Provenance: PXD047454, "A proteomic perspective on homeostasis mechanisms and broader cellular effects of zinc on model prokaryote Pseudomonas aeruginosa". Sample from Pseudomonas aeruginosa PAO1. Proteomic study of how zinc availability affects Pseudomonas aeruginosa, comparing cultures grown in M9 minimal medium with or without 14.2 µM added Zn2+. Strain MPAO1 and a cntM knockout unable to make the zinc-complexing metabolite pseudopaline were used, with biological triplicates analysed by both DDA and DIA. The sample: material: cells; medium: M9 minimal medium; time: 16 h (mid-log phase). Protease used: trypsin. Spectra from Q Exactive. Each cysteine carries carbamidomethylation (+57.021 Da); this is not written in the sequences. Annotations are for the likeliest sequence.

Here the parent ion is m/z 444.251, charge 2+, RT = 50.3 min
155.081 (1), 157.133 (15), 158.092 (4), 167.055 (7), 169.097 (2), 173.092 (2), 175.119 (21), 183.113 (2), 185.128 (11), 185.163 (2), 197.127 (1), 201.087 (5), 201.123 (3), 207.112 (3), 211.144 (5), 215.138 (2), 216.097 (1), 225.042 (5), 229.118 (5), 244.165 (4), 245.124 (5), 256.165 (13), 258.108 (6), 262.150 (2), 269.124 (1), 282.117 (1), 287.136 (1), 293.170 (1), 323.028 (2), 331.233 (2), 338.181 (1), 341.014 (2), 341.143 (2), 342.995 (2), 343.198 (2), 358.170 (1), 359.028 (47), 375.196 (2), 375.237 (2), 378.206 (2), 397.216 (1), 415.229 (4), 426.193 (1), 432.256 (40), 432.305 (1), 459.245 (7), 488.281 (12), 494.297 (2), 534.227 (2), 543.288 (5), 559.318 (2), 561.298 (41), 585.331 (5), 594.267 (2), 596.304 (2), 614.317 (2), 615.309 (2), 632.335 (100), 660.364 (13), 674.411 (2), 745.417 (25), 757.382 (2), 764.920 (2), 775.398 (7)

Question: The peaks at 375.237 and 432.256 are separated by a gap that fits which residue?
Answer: The residue matching the gap of 57.019 is glycine (G), residue mass 57.021.

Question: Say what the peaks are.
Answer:
y1+ +R 175.119
y2+ +S 262.150
y3+ +L 375.237
y4+ +G 432.256
y5+ +E 561.298
y6+ +A 632.335
y7+ +I 745.417
b3+ +AAI 256.165
y1-NH3+ 158.092
y2-NH3+ 245.124
y4-NH3+ 415.229
y5-H2O+ 543.288
y6-NH3+ 615.309
int AI-CO 157.133
int AE-CO 173.092
int LS-H2O 183.113
int AI 185.128
int AE 201.087
int LS 201.123
int AEG 258.108

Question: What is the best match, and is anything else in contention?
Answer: {"AAIAEGLSR": "98%"}

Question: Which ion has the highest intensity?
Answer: What appears at m/z 632.335 is y6+, namely the last 6 residues (AEGLSR), charge 1+.

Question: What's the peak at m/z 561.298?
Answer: The signal at m/z 561.298 is annotated y5+: the last 5 residues (EGLSR), charge 1+.

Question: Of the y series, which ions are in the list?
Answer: y1, y2, y3, y4, y5, y6 and y7.